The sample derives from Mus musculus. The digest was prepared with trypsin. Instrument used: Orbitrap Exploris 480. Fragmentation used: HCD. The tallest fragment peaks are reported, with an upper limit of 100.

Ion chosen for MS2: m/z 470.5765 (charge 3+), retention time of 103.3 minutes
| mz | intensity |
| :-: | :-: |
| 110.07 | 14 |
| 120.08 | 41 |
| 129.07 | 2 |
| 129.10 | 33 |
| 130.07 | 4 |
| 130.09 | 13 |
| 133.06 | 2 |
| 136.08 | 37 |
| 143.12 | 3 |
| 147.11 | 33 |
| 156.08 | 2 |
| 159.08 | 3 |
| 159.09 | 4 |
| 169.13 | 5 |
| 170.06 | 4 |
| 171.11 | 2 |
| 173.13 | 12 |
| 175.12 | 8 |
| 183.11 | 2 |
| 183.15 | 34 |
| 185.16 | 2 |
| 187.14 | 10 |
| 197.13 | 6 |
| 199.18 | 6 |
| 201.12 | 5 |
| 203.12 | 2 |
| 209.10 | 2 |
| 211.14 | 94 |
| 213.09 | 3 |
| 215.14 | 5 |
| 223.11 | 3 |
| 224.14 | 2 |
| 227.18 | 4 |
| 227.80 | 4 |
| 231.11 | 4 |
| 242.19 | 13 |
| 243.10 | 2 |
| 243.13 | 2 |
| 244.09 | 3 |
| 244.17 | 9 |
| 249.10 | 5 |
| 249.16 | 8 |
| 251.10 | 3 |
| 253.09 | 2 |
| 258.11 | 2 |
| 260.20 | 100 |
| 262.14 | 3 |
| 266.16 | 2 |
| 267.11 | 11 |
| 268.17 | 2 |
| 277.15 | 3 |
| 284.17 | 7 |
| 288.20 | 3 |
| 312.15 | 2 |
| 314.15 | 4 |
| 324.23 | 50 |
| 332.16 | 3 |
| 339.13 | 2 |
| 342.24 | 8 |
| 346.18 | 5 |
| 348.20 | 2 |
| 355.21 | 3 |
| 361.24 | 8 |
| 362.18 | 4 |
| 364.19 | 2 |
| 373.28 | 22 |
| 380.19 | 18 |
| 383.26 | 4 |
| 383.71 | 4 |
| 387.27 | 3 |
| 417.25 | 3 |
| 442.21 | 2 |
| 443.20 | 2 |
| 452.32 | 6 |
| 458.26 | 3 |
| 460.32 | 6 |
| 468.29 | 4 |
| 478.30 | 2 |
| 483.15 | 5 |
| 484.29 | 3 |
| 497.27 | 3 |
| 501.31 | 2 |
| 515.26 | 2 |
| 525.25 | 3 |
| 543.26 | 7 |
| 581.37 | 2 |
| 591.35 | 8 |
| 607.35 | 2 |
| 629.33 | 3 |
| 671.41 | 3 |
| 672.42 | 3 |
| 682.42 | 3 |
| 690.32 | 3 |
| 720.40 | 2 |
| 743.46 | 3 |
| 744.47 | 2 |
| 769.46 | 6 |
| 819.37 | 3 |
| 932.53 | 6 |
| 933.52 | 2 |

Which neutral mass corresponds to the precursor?
In daltons, 1408.708, from (m/z − 1.00728) × 3.

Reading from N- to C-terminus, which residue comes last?
Lysine [K].

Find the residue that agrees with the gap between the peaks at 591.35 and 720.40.
Gap of 129.05 observed, consistent with residue mass 129.04 for glutamate (E).

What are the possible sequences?
  EHLYFEMVTIK [firm]

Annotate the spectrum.
260.20 is y2 | 120.08 is imm F | 136.08 is imm Y | 147.11 is y1 | 129.10 is y1-H2O | 380.19 is b3 | 110.07 is imm H | 242.19 is y2-H2O | 130.09 is y1-NH3 | 267.11 is b2 | 361.24 is y3 | 591.35 is y5 | 543.26 is b4 | 460.32 is y4 | 249.10 is b2-H2O | 362.18 is b3-H2O | 314.15 is int MVT-H2O | 690.32 is b5 | 332.16 is int MVT | 525.25 is b8^2 | 819.37 is b6 | 720.40 is y6 | 515.26 is a4
Apparently also in the isolation window: IYSLYSTLLAHK [z=3] - 277.15 is b2 | 284.17 is y2 | 355.21 is y3 | 468.29 is y4 | 581.37 is y5 | 682.42 is y6 | 769.46 is y7